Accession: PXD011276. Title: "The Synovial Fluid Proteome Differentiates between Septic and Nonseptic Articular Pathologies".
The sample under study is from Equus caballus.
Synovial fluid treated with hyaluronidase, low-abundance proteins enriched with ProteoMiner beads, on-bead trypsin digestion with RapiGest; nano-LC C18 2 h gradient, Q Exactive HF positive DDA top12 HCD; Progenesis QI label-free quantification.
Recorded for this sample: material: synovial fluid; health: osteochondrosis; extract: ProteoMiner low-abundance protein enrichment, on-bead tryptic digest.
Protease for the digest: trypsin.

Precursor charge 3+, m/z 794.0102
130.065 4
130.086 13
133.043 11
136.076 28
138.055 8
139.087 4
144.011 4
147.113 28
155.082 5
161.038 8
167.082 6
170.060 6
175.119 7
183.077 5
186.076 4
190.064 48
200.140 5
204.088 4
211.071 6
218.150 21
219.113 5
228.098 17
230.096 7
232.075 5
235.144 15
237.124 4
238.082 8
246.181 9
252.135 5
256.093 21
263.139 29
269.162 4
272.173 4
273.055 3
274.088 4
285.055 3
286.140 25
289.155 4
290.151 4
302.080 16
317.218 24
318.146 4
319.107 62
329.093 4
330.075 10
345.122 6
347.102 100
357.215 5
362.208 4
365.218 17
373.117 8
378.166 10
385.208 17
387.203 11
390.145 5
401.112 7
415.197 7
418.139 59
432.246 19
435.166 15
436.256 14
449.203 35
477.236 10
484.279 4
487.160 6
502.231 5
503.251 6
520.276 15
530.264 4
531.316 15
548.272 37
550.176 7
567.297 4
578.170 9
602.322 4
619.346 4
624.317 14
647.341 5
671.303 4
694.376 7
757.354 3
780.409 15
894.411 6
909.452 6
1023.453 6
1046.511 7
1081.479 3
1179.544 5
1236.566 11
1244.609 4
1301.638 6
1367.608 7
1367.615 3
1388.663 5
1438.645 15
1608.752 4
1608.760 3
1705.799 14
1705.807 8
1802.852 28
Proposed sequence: (cam)-C(cam)EAC(cam)PPGYSGPTHEGVGMAFAK
Match probability: 60%
Runners-up: C(cam)E(cam)AC(cam)PPGYSGPTHEGVGMAFAK [30%]
Source protein: Cartilage oligomeric matrix protein (COMP, F6U3D3)
Protein positions: 155-176
Taxon: Equus caballus
Interpreted peaks under the best match: 130.086 y1-NH3+, 133.043 immonium C(cam), 136.076 immonium Y, 147.113 y1+, 155.082 PG internal, 190.064 a1+, 200.140 y2-H2O+, 218.150 y2+, 219.113 AF internal, 232.075 AC(cam) internal, 252.135 PPG internal, 286.140 EGV internal, 290.151 AFA internal, 318.146 PGY internal, 319.107 a2+, 329.093 b2-H2O+, 347.102 b2+, 365.218 y3+, 390.145 a3+, 415.197 PPGY internal, 418.139 b3+, 436.256 y4+, 502.231 PPGYS internal, 550.176 a4+, 567.297 y5+, 578.170 b4+, 624.317 y6+, 780.409 y8+, 909.452 y9+, 1046.511 y10+, 1244.609 y12+, 1301.638 y13+, 1388.663 y14+, 1608.752 y16+, 1705.799 y17+, 1802.852 y18+